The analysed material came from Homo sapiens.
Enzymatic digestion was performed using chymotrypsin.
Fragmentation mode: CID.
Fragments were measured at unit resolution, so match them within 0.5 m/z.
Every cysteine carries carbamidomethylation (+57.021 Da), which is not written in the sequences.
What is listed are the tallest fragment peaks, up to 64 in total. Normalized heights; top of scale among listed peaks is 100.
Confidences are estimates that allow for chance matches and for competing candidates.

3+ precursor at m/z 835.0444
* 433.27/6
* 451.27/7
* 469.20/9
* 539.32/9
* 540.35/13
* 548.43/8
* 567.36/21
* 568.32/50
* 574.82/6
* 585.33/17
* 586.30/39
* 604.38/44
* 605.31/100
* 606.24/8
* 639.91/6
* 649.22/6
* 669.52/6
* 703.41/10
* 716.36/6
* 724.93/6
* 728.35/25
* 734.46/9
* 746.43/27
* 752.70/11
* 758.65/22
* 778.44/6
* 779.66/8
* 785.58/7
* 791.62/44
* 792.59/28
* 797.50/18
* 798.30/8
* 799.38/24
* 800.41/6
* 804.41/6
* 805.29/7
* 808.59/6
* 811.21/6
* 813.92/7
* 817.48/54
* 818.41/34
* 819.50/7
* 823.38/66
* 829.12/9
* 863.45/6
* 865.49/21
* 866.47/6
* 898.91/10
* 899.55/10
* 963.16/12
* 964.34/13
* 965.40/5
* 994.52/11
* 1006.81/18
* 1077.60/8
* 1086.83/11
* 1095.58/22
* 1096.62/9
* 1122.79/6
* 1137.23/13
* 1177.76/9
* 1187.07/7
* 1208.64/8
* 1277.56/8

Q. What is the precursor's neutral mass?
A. 2502.111 Da, calculated as (m/z − 1.00728) × 3.

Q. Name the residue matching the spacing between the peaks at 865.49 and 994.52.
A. Spacing 129.03 -> glutamate (E), residue mass 129.04.

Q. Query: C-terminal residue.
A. L/I, leucine or isoleucine.

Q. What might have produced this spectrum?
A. ETTCSKESNEELTESCETKKL
How sure: 99%

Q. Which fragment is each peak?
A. 433.27 is y(7)++, 548.43 is y(9)++, 574.82 is b(10)-H2O++, 605.31 is y(10)++, 669.52 is y(11)++, 746.43 is b(13)-H2O++, 758.65 is y(19)+++, 778.44 is y(6)+, 829.12 is precursor-H2O+++, 863.45 is b(15)++, 865.49 is y(7)+, 866.47 is y(7)+ isotope, 898.91 is y(15)++, 963.16 is y(16)++, 994.52 is y(8)+, 1006.81 is y(17)++, 1086.83 is y(18)++, 1095.58 is y(9)+, 1096.62 is y(9)+ isotope, 1122.79 is b(19)++, 1137.23 is y(19)++, 1177.76 is b(20)-H2O++, 1208.64 is y(10)+, 1277.56 is b(11)-H2O+

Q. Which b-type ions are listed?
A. b15 and b19.